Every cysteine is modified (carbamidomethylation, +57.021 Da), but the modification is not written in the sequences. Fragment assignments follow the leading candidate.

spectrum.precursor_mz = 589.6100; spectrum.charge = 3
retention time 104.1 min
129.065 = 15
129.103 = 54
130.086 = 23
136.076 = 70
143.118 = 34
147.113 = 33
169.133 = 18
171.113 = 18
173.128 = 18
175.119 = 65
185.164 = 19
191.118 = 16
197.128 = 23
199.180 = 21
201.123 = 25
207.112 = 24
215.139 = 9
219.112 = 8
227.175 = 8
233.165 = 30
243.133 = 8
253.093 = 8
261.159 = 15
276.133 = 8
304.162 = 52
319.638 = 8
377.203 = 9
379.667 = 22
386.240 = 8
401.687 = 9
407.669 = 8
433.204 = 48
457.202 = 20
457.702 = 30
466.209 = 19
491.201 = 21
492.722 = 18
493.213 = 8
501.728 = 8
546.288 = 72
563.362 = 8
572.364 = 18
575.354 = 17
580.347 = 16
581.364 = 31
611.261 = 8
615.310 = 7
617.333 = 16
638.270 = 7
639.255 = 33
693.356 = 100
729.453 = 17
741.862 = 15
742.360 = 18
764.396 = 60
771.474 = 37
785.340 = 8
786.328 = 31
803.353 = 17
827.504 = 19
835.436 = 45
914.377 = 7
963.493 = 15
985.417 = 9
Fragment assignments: [(175.119, "y1+"), (304.162, "y2+"), (433.204, "y3+"), (546.288, "y4+"), (693.356, "y5+"), (764.396, "y6+"), (835.436, "y7+"), (963.493, "y8+"), (803.353, "b6+"), (466.209, "b7++"), (501.728, "b8++"), (491.201, "b4-H2O+"), (638.270, "b5-H2O+"), (639.255, "b5-NH3+"), (319.638, "b5-H2O++"), (785.340, "b6-H2O+"), (786.328, "b6-NH3+"), (914.377, "b7-NH3+"), (457.202, "b7-H2O++"), (457.702, "b7-NH3++"), (985.417, "b8-NH3+"), (492.722, "b8-H2O++"), (493.213, "b8-NH3++"), (191.118, "internal AF-CO"), (215.139, "internal LE-CO"), (219.112, "internal AF"), (233.165, "internal FL-CO"), (243.133, "internal LE"), (253.093, "internal DH"), (261.159, "internal FL"), (276.133, "internal FQ")]
Interpretation: QQDHFFQAAFLEER selected as M+1 0.90
Theoretical neutral mass: 1764.8220 Da
Protein's organism: Homo sapiens
Observed mass: 1765.808 Da (M+1 peak)

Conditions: Organism: Homo sapiens. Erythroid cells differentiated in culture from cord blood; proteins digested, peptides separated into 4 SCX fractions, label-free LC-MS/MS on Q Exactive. Recorded for this sample: material: erythroid cells differentiated from umbilical cord blood; fraction: SCX fraction 1; method: label-free, Q Exactive. Digestion of the proteins employed trypsin. Fragment ions were generated by HCD.